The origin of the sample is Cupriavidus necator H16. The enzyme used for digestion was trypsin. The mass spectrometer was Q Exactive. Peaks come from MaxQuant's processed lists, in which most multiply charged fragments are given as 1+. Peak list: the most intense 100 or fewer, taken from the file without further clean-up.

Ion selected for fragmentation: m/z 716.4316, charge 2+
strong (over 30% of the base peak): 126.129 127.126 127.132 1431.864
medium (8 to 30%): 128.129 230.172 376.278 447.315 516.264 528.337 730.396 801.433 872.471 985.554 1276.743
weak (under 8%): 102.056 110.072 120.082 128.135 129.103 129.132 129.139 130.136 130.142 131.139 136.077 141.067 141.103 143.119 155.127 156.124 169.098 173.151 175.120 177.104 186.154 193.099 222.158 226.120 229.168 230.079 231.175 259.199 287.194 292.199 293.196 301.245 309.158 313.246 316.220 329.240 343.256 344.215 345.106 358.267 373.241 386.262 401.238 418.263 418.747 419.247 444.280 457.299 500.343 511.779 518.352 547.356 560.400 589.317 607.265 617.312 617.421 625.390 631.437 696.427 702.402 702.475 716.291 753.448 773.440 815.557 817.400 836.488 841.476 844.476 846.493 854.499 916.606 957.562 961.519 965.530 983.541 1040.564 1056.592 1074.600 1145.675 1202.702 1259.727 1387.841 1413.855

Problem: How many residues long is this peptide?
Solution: A total of 11 residues.

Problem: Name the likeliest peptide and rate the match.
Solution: [+229.1629]-GGGDTLAAIAK[+229.1629]
Match probability: 99%

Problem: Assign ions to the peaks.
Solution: reporter = 126.129 | reporter = 127.126 | reporter = 127.132 | reporter = 128.129 | reporter = 128.135 | reporter = 129.132 | reporter = 129.139 | reporter = 130.136 | reporter = 130.142 | reporter = 131.139 | internal-GGD = 230.079 | whole tag = 230.172 | whole tag M+1 = 231.175 | a(1)+ = 259.199 | b(1)+ = 287.194 | a(2)+ = 316.220 | b(2)+ = 344.215 | y(1)-H2O+ = 358.267 | a(3)+ = 373.241 | y(1)+ = 376.278 | b(3)+ = 401.238 | y(2)+ = 447.315 | b(4)+ = 516.264 | y(3)+ = 560.400 | a(5)+ = 589.317 | b(5)+ = 617.312 | y(4)+ = 631.437 | a(6)+ = 702.402 | y(5)+ = 702.475 | b(6)+ = 730.396 | a(7)+ = 773.440 | b(7)+ = 801.433 | y(6)+ = 815.557 | a(8)+ = 844.476 | b(8)+ = 872.471 | y(7)+ = 916.606 | a(9)+ = 957.562 | b(9)+ = 985.554 | b(10)+ = 1056.592 | y(10)+ = 1145.675 | precursor+ = 1431.864

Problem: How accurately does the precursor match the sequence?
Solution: The mass error is -0.9 ppm, as the calculated m/z is 716.4322.

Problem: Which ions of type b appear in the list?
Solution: b1, b2, b3, b4, b5, b6, b7, b8, b9 and b10.

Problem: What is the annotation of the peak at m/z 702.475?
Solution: It is y(5)+ at m/z 702.475: the last 5 residues (AAIAK), charge 1+.